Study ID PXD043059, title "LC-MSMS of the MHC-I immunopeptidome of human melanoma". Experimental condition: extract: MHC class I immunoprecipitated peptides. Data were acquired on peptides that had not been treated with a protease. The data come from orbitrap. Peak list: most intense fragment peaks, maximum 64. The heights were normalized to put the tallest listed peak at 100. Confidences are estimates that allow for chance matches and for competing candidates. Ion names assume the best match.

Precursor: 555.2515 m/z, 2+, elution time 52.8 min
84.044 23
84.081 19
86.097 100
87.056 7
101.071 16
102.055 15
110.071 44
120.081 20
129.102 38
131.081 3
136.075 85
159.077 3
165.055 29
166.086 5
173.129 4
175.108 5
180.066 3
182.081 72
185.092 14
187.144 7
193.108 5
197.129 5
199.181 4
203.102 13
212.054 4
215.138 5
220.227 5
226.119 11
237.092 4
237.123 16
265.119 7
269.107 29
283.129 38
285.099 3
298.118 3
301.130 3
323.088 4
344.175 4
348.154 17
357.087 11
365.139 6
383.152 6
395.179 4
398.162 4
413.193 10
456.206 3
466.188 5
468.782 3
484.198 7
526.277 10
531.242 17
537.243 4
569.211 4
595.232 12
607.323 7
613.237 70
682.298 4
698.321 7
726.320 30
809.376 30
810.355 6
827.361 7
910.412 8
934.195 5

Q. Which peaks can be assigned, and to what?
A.
mz,ion
182.081,y1
283.129,y2
269.107,b2
383.152,b3
484.198,b4
613.237,b5
726.320,b6
827.361,b7
265.119,y2-H2O
365.139,b3-H2O
466.188,b4-H2O
595.232,b5-H2O
298.118,b5-H2O^2+
809.376,b7-H2O
810.355,b7-NH3
910.412,b8-H2O
456.206,b8-NH3^2+
175.108,internal-TT-CO
185.092,internal-TT-H2O
187.144,internal-IT-CO
197.129,internal-IT-H2O
203.102,internal-TT
215.138,internal-IT
84.044,imm. E-H2O
86.097,imm. L/I
87.056,imm. N
102.055,imm. E
110.071,imm. H
136.075,imm. Y

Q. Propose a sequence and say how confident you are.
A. HMNTEITTY
Certainty: 99%

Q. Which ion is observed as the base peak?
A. The ion imm. L/I gives the peak at m/z 86.097; it corresponds to the immonium ion of leucine or isoleucine.

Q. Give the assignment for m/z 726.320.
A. The peak at m/z 726.320 is b6: the first 6 residues (HMNTEI), charge 1+.

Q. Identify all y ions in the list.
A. y1 and y2.

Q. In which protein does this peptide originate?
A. Ewing's tumor-associated antigen 1 (ETAA1, Q9NY74), residues 782 to 790.